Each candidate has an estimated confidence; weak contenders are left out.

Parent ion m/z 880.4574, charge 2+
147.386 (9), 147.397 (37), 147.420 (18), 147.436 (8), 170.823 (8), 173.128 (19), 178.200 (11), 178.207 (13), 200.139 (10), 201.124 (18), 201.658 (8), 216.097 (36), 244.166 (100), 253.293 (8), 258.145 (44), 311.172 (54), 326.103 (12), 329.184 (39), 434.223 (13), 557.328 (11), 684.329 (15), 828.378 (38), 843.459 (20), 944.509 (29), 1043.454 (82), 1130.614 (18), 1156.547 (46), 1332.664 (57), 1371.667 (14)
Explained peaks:
244.166,y2
557.328,y5
843.459,y8
944.509,y9
1130.614,y11
1332.664,y13
201.124,b2
329.184,b3
311.172,b3-18
173.128,a2
216.097,int. SQ
258.145,int. VTG
Hits:
1. LSQVSDSVTGQTVVDPK [99%]
Modifications: none | Calculated monoisotopic mass: 1758.9000 Da | Share of listed intensity explained: 56% | Neutral mass: 1758.900 Da

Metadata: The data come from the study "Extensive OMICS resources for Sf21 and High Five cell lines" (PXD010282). Organisms in this study: Spodoptera frugiperda and Trichoplusia ni. Recorded for this sample: strain: High Five; material: cells; extract: tryptic peptides, high pH reversed-phase prefractionated; method: MaxQuant Andromeda peak list, HCD FTMS. Protease: trypsin. The software merged each recognised isotope cluster into one peak at charge 1.